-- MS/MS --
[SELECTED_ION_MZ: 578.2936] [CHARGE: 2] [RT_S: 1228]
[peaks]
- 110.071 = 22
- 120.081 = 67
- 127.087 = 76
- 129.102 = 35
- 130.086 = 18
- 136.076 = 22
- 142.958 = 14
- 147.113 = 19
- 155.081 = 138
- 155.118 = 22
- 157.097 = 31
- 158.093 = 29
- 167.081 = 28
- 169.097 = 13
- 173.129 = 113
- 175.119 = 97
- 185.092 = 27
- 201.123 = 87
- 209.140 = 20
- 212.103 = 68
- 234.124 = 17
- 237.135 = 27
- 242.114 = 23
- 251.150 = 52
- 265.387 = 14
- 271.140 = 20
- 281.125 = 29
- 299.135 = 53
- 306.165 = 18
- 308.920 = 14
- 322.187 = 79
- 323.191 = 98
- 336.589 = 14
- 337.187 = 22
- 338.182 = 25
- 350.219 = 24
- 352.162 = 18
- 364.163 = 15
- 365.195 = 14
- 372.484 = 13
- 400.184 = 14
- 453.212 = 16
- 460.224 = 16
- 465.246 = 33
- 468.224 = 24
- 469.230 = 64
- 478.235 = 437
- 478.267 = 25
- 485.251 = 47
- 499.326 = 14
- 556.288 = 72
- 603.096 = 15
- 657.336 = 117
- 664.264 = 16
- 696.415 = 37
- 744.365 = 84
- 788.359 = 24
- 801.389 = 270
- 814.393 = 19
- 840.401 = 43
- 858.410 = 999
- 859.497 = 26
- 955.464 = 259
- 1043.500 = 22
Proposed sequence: LSPGGSTAFYR
Probability correct: 99%
Modifications: none; Monoisotopic mass: 1154.5720 Da; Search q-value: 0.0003; Observed mass: 1154.573 Da
Annotated peaks: {"175.119": "y1", "338.182": "y2", "485.251": "y3", "556.288": "y4", "657.336": "y5", "744.365": "y6", "801.389": "y7", "858.410": "y8", "955.464": "y9", "478.235": "y9^2+", "201.123": "b2", "158.093": "y1-NH3", "468.224": "y3-NH3", "840.401": "y8-H2O", "469.230": "y9-H2O^2+", "337.187": "b4-H2O", "173.129": "a2", "127.087": "int(PG-CO)", "155.081": "int(PG)", "157.097": "int(SP-CO)", "167.081": "int(SP-H2O)", "185.092": "int(SP)", "212.103": "int(PGG)", "242.114": "int(SPG)", "299.135": "int(SPGG)", "400.184": "int(PGGST)", "120.081": "immonium F", "136.076": "immonium Y"}

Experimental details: Enzyme: trypsin. Tandem mass spectra were obtained on Q Exactive.